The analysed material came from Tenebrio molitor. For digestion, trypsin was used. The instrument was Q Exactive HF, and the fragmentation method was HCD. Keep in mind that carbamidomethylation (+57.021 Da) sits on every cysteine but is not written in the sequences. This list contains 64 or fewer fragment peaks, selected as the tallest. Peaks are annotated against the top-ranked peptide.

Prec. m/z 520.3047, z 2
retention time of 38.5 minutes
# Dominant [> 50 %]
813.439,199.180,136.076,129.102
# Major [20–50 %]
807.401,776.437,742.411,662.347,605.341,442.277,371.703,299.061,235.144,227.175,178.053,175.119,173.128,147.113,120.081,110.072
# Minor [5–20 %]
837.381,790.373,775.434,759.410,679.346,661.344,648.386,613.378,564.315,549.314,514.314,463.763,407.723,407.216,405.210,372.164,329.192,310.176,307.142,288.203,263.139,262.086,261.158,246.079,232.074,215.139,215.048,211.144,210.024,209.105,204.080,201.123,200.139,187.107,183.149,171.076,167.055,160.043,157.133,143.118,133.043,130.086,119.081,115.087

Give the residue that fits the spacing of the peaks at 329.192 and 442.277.
The peaks are 113.085 apart, matching leucine or isoleucine (L/I) with residue mass 113.084.

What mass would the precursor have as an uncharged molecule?
The neutral mass is 1038.595 Da, from (m/z − 1.00728) × 2.

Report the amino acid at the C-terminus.
Arginine, i.e. R.

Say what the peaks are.
* 175.119 = y_1 +R
* 329.192 = y_3 +GP
* 442.277 = y_4 +L
* 605.341 = y_5 +Y
* 371.703 = y_6 2+ +H
* 813.439 = y_7 +A
* 407.216 = y_7 2+
* 463.763 = y_8 2+ +I
* 227.175 = b_2 +LI
* 199.180 = a_2
* 372.164 = int(AHY)
* 110.072 = H immonium
* 136.076 = Y immonium

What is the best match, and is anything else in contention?
LIAHYLGPR, near certain

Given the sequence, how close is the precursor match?
The calculated m/z comes out at 520.3060, for an error of -2.5 ppm.

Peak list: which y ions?
y1, y3, y4, y5, y6, y7 and y8.

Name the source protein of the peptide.
Apolipophorin (GEV33_014302, A0A8J6LD42), residues 671 to 679.

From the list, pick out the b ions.
b2.